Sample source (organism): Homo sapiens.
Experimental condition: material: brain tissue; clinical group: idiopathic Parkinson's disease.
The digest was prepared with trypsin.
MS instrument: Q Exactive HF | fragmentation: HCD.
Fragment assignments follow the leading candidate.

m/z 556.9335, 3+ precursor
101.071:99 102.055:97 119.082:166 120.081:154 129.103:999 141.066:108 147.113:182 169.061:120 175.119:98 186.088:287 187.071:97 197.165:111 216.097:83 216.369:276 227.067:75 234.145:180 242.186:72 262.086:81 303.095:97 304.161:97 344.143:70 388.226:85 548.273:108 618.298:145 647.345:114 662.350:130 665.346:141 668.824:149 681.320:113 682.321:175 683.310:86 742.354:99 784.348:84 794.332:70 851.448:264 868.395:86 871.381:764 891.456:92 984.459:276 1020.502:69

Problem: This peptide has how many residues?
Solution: Residues: 16.

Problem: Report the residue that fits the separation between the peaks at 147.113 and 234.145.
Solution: The gap comes to 87.032. The residue that fits is serine (S), residue mass 87.032.

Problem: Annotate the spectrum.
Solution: {"129.103": "y1-H2O", "186.088": "b2", "147.113": "y1", "234.145": "y2", "120.081": "imm F", "668.824": "y13++", "618.298": "y12++", "662.350": "y7", "169.061": "b2-NH3", "742.354": "y14++", "101.071": "imm Q", "102.055": "imm E", "891.456": "y9", "1020.502": "y10"}

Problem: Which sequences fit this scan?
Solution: ANFTSQETQGAGKN(+0.98)SK
How sure: fairly confident

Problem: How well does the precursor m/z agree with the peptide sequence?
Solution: Using the theoretical m/z of 556.9323, one obtains an error of +2.1 ppm.

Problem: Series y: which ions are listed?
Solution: y1, y2, y7, y9, y10, y12, y13 and y14.